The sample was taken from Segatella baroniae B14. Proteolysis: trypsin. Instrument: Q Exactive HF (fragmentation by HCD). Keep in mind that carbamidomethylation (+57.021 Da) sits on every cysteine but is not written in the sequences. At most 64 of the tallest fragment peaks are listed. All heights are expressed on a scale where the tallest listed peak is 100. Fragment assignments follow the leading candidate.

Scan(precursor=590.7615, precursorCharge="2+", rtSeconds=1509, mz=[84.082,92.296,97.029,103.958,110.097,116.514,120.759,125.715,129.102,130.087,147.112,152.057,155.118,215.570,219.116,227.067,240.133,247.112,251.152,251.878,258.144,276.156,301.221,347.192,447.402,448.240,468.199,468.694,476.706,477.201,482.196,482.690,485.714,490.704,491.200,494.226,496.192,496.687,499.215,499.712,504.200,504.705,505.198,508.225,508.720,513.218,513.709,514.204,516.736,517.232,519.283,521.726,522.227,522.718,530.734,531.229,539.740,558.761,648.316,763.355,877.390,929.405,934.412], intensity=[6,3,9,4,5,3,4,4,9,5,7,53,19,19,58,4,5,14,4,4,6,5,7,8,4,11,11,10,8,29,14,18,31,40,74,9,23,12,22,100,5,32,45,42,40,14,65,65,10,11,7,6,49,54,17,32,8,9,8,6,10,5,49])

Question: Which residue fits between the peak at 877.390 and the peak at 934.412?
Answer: The two peaks differ by 57.022; this matches glycine (G), residue mass 57.021.

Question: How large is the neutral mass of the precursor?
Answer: The m/z less the proton mass (1.00728), all multiplied by 2, is 1179.508 Da.

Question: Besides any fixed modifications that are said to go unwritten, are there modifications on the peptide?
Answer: Yes. To report: oxidation on M1.

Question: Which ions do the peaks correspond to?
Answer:
219.116	a2
934.412	y9
247.112	b2
448.240	y4
877.390	y8
558.761	p-CH4SO^2
129.102	y1-H2O
648.316	y6
347.192	y3
147.112	y1
519.283	y5
84.082	imm K-NH3
258.144	y2-H2O
130.087	y1-NH3
276.156	y2
240.133	b3-CH4SO

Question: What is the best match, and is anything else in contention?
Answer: M(+15.99)VGNDEATAEK
Reliability: high, 99%